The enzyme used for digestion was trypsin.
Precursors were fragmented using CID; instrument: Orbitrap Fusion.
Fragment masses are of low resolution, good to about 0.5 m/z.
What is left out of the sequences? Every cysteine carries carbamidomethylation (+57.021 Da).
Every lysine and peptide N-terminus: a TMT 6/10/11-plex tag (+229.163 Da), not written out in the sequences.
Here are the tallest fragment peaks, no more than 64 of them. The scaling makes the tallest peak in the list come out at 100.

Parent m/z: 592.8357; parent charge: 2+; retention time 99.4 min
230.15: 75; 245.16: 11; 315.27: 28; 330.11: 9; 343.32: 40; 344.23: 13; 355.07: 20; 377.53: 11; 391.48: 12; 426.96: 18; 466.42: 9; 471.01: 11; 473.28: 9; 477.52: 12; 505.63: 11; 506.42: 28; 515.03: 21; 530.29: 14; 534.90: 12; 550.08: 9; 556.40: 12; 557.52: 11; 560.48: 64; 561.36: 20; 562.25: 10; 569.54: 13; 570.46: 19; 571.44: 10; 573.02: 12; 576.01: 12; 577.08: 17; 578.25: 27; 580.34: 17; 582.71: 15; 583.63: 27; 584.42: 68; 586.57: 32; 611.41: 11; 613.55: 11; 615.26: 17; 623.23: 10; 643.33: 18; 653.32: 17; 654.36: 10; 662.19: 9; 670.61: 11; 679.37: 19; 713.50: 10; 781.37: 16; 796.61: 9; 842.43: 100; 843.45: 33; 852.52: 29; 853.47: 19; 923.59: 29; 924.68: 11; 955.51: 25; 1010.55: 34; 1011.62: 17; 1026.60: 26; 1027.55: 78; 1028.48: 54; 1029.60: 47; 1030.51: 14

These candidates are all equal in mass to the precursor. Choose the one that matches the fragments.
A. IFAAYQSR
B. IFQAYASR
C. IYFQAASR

C - IYFQAASR. Match counts for b and y ions: 5 for A, 5 for B and 9 for C.

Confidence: near certain, 99%
Ion assignments: 245.16 -> y2-NH3, 315.27 -> a1, 343.32 -> b1, 506.42 -> b2, 653.32 -> b3, 679.37 -> y6, 842.43 -> y7, 843.45 -> y7 isotope, 852.52 -> b5, 853.47 -> b5 isotope, 923.59 -> b6, 924.68 -> b6 isotope, 1010.55 -> b7, 1011.62 -> b7 isotope